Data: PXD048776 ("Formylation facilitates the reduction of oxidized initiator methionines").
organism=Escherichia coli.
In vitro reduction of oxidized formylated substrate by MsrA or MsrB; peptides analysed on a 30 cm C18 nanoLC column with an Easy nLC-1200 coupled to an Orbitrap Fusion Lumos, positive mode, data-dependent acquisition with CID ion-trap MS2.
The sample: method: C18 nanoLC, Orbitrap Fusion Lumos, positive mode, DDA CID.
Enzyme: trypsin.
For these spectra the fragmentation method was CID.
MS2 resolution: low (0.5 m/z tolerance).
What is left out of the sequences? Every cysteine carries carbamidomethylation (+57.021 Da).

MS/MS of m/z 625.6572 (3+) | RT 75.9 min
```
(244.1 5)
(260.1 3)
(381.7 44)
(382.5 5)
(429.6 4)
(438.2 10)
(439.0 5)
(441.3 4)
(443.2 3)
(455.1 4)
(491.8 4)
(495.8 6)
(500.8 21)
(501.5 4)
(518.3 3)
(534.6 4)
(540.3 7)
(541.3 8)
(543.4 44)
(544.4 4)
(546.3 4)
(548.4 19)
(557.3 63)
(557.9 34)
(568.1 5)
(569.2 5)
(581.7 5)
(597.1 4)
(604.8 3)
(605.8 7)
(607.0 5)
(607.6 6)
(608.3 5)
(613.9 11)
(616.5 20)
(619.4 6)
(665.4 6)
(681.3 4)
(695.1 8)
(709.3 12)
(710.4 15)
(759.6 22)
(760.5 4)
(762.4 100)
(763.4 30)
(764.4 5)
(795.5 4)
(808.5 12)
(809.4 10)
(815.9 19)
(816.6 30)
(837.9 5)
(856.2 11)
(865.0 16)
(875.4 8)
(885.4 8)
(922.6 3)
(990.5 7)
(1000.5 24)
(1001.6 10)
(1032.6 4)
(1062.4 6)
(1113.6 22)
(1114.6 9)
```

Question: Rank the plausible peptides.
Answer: SLLHLTGYDLPM[+15.9949]EELK
Match confidence: confident
Could also be: none close

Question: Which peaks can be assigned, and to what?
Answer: y2 = 260.1, y4 = 518.3, y6 = 762.4, y6^2 = 381.7, y7 = 875.4, y7^2 = 438.2, y8 = 990.5, y8^2 = 495.8, y14^2 = 837.9, b8 = 885.4, b8^2 = 443.2, b9 = 1000.5, b9^2 = 500.8, b10 = 1113.6, b10^2 = 557.3, b14^2 = 808.5, b15^2 = 865.0, b5-H2O = 546.3, b10-H2O^2 = 548.4, b15-H2O^2 = 856.2, y6 isotope = 763.4, b9 isotope = 1001.6, b10 isotope = 1114.6

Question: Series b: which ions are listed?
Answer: b8, b9, b10, b14 and b15.